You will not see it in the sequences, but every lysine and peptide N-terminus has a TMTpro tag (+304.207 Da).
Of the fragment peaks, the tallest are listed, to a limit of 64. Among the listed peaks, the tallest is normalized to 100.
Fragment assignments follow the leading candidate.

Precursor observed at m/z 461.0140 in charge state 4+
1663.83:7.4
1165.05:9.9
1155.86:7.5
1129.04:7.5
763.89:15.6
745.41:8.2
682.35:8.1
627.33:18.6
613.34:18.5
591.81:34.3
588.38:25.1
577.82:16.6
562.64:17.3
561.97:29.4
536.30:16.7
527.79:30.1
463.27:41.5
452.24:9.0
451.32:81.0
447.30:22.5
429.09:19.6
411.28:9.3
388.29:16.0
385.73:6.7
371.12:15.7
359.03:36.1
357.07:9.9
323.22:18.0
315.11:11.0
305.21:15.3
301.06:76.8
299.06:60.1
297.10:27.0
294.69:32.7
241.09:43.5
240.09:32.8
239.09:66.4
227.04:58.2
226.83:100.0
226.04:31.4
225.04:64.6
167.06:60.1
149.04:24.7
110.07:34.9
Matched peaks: 451.32 y(1) +K | 588.38 y(2) +H | 294.69 y(2)(2+) | 527.79 b(6)(2+) | 591.81 b(7)(2+) +Q | 627.33 b(8)(2+) +A | 385.73 y(4)-NH3(2+) | 110.07 immonium H | 305.21 tag ion
Sequence: MDTRFVQAHK
Est. probability: 90%
Not ruled out: none
Observed mass: 1840.027 Da
Stretches of unproven order: M1-V6

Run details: Cleavage enzyme: trypsin. Tandem mass spectra were obtained on Orbitrap Fusion Lumos.